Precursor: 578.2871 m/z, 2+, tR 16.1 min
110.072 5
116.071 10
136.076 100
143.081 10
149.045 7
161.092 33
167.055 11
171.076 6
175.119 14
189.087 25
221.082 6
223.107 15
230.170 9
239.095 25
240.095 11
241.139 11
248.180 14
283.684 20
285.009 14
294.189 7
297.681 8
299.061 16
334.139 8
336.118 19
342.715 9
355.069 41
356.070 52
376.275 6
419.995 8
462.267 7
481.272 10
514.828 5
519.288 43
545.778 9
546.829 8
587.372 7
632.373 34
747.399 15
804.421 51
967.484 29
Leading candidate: TSYGDLGTSVR
Conf.: secure, 99%
PTMs: none
Matched intensity: 52%
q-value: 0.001
From protein: Flagellin (DQK91_11810, A0A6P1ZFR5)
Location: 20-30
Residues whose order the peaks leave open: T1-S2, T8-V10
Labelled peaks:
- 136.076: Imm-Y
- 804.421: y8
- 519.288: y5
- 632.373: y6
- 161.092: a2
- 967.484: y9
- 189.087: b2
- 336.118: internal-YGD
- 747.399: y7
- 175.119: y1
- 334.139: b3-H2O
- 462.267: y4
- 171.076: b2-H2O

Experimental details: This one is from Oceanidesulfovibrio marinus. Sample details: run type: fraction series; strain: CS1; material: cells. Protein cleavage by trypsin. The measurements used Q Exactive Plus as the mass spectrometer and HCD for fragmentation.